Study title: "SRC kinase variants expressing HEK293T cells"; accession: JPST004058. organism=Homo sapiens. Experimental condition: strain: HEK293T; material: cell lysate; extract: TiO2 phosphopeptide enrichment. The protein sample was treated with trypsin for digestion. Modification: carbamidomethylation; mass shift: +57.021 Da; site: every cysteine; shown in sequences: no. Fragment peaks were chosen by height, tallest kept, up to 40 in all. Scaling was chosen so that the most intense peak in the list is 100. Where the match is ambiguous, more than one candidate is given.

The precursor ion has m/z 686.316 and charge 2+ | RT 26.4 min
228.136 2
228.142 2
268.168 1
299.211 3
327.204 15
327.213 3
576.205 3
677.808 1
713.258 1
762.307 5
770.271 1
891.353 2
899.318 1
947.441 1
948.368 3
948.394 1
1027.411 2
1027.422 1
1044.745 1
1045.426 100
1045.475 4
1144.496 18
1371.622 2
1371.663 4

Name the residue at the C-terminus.
Lysine (K).

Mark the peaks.
576.21 y4, 762.31 y6, 891.35 y7, 948.37 y8, 1045.43 y9, 1144.50 y10, 228.14 b2, 327.20 b3, 1027.41 y9-H2O, 299.21 a3, 677.81 p-NH3(2+), 1371.62 p, 713.26 internal PGESVY[Phospho]

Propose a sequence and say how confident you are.
NLVPGESVY[Phospho]GEK 98%

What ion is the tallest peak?
The annotation at m/z 1045.426 is y9, which stands for the last 9 residues (PGESVYGEK), charge 1+.